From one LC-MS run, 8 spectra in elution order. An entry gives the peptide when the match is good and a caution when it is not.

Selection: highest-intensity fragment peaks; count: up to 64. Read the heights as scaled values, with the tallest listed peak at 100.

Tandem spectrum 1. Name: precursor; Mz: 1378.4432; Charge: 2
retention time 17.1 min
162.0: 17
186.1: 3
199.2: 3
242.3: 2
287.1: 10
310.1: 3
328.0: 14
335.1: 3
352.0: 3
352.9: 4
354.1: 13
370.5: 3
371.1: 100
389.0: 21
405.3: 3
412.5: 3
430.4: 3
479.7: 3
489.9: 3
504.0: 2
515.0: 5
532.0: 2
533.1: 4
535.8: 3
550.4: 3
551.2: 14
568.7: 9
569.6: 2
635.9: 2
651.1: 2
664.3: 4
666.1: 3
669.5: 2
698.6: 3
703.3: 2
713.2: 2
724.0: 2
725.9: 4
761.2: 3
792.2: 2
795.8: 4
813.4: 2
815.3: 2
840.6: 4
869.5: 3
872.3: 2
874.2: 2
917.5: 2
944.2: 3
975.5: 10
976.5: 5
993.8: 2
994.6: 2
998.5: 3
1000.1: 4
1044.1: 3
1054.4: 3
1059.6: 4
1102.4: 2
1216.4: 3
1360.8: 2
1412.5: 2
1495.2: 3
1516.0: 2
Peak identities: -
Peptide call: unassigned

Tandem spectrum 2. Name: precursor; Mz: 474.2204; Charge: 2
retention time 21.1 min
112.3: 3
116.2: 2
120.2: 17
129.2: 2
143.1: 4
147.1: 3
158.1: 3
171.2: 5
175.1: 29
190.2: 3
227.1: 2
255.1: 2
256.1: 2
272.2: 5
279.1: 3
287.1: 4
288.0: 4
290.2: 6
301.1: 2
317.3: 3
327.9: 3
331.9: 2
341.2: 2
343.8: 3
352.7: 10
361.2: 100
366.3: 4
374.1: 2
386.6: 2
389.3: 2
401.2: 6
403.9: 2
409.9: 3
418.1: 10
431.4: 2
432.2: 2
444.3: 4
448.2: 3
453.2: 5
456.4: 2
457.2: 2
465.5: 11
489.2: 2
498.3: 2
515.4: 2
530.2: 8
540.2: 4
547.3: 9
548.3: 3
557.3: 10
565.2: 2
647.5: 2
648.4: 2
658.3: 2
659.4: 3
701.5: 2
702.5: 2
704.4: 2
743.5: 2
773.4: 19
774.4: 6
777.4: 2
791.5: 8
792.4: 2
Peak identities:
- y1 +R, 175.1
- y2 +D, 290.2
- y3 +Q, 418.1
- y5(2+) +FR, 361.2
- b3 +[-17.0265]-QDF, 374.1
- b4 +R, 530.2
- b5 +Q, 658.3
- b6 +D, 773.4
- y1-NH3, 158.1
- y2-H2O, 272.2
- y3-NH3, 401.2
- y4-NH3, 557.3
- parent-H2O(2+), 465.5
- immonium F, 120.2
- b6+i, 774.4
Peptide call: [-17.0265]-QDFRQDR, probable, 90%
Formula: C39H58N14O14; Precursor error: +0.6 ppm

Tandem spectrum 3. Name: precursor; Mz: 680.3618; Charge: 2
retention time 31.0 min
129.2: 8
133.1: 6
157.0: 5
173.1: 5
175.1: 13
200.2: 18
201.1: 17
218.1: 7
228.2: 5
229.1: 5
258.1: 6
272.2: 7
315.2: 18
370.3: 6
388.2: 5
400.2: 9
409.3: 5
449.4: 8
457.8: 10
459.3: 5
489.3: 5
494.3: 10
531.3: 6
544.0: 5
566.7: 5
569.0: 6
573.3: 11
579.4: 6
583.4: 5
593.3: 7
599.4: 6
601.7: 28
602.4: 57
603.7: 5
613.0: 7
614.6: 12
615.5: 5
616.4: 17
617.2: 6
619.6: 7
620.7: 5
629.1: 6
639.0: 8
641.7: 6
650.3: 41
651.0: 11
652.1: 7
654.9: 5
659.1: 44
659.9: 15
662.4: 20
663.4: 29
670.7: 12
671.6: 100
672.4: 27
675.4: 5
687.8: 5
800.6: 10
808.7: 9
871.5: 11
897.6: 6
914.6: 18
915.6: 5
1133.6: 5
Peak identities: -
Peptide call: unknown

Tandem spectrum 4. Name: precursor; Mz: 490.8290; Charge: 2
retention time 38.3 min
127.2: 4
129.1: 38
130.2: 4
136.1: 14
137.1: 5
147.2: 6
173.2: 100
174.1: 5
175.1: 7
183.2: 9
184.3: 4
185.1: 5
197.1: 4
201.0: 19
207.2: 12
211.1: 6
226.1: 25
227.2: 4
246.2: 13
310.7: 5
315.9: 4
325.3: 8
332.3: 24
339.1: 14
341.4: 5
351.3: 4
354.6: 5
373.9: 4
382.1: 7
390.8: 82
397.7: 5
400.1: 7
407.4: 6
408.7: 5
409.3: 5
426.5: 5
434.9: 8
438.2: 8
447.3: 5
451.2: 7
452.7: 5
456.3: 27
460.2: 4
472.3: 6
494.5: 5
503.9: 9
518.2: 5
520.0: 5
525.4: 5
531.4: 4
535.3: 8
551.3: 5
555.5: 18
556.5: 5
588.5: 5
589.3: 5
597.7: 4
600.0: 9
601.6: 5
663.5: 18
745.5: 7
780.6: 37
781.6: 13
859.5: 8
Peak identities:
- y2 +KV, 246.2
- y4 +PL, 456.3
- y5 +V, 555.5
- y7 +PK, 780.6
- y7(2+), 390.8
- b2 +TV, 201.0
- b5 +PKV, 525.4
- b2-H2O, 183.2
- b4-NH3, 409.3
- a2, 173.2
- y5+i, 556.5
- y7+i, 781.6
Peptide call: TVPKVPLKV, possible, 55%

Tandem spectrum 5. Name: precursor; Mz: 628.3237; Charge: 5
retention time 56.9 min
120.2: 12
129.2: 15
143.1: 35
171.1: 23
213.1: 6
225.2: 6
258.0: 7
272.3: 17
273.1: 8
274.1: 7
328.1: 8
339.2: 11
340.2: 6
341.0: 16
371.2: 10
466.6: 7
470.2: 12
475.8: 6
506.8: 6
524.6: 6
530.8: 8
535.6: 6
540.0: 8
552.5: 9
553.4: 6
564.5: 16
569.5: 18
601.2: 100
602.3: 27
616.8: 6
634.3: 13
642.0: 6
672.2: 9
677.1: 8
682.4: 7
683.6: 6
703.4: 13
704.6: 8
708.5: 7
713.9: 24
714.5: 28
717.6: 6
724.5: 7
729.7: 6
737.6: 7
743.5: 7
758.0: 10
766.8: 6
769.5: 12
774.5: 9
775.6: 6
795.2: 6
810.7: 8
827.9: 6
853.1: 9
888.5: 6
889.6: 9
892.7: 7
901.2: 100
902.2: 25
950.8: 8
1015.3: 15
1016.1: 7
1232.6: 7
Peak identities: -
Peptide call: no reliable match

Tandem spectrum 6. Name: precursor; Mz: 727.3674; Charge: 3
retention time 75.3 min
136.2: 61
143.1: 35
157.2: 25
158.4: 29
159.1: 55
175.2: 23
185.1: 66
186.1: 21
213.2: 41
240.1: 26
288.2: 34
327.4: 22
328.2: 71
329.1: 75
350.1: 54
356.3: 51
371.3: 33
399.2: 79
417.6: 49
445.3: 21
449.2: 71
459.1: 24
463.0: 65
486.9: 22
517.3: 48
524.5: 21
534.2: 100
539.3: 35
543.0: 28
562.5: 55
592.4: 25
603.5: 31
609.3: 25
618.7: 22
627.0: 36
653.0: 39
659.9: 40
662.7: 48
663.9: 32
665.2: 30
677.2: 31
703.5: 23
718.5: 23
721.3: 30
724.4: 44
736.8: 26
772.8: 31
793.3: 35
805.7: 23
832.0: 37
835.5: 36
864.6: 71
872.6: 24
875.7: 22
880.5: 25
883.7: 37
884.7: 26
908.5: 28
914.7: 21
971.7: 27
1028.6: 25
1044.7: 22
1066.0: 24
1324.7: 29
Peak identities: -
Peptide call: no peptide assigned

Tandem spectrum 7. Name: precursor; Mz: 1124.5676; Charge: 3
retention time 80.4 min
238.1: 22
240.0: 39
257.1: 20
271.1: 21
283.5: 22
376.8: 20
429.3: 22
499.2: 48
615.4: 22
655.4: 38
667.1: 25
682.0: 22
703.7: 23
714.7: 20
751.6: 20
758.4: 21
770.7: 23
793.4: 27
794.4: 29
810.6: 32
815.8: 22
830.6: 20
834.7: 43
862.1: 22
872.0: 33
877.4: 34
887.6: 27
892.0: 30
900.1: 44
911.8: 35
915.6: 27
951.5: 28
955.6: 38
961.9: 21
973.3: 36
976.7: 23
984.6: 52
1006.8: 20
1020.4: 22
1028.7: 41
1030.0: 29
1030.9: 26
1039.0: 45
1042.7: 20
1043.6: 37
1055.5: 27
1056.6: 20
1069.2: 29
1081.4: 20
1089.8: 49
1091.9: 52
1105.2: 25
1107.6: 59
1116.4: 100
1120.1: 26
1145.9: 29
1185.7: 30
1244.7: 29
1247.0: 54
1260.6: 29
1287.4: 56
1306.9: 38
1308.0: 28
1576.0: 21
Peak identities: -
Peptide call: no reliable match

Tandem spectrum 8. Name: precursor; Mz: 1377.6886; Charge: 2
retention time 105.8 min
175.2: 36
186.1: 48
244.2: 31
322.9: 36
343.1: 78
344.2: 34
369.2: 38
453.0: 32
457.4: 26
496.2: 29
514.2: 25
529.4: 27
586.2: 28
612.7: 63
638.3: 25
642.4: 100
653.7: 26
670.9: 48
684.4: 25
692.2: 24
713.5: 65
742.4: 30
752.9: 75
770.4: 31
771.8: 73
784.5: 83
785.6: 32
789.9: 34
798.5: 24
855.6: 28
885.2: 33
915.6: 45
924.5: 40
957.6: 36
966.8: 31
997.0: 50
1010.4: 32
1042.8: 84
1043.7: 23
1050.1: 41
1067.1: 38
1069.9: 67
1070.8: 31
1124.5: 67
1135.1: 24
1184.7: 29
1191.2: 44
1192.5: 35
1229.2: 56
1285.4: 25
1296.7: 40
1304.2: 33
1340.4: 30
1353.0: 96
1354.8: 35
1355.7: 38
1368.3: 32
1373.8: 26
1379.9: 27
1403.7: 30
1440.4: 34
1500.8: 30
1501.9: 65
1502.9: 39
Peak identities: -
Peptide call: not identified

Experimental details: The biological source of the sample is Methylorubrum extorquens PA1. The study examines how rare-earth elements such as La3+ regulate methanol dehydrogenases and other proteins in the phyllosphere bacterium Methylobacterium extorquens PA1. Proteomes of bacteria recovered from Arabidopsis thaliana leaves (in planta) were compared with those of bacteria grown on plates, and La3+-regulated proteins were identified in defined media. Sample conditions: strain: PA1; material: bacterial cells. Peptides were generated by digestion with trypsin. Instrument and fragmentation method: Orbitrap Fusion, HCD. Expect fragment mass errors of up to 0.5 m/z.